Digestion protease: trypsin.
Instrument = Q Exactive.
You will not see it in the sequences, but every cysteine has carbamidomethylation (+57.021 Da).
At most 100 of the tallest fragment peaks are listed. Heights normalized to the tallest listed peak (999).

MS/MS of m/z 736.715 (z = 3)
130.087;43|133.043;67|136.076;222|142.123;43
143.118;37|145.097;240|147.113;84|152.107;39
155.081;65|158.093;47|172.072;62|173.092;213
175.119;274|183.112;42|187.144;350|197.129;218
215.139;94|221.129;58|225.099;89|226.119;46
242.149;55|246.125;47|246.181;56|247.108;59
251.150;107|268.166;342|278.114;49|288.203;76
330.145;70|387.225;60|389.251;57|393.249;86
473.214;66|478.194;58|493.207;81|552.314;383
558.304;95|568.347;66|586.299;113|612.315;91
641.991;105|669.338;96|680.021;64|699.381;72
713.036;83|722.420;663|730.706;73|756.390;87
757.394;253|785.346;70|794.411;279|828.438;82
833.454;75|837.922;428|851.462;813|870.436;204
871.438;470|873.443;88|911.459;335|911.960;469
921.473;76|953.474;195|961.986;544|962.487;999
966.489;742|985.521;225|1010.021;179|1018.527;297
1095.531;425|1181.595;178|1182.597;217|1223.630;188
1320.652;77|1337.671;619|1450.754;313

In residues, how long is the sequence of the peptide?
It has 19 residues.

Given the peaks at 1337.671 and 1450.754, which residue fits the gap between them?
A difference of 113.083 is observed; it matches leucine or isoleucine (L/I), residue mass 113.084.

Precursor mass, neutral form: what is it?
The neutral mass is 2207.123 Da, from (m/z − 1.00728) × 3.

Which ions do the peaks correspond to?
| m/z | ion |
|---|---|
| 136.076 | immonium Y |
| 145.097 | a2 |
| 155.081 | b2-18 |
| 158.093 | y1-17 |
| 173.092 | b2 |
| 175.119 | y1 |
| 187.144 | internal TL-28 |
| 197.129 | internal TL-18 |
| 215.139 | internal TL |
| 225.099 | internal SH |
| 251.150 | internal HL |
| 268.166 | b3-18 |
| 288.203 | y2 |
| 387.225 | b4 |
| 389.251 | y3 |
| 473.214 | internal TFSH |
| 552.314 | y4 |
| 612.315 | y10^2 |
| 669.338 | y11^2 |
| 713.036 | y18^3 |
| 722.420 | y6 |
| 730.706 | parent-18^3 |
| 794.411 | y13^2 |
| 833.454 | y7-18 |
| 837.922 | y14^2 |
| 851.462 | y7 |
| 911.459 | y15^2 |
| 911.960 | y15^2 M+1 |
| 953.474 | y16-17^2 |
| 961.986 | y16^2 |
| 962.487 | y16^2 M+1 |
| 966.489 | y8 |
| 1010.021 | y17-17^2 |
| 1018.527 | y17^2 |
| 1095.531 | y9 |
| 1223.630 | y10 |
| 1320.652 | y11-17 |
| 1337.671 | y11 |
| 1450.754 | y12 |

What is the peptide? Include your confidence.
ATLTFSHLNKEDEGLYTIR (0.99)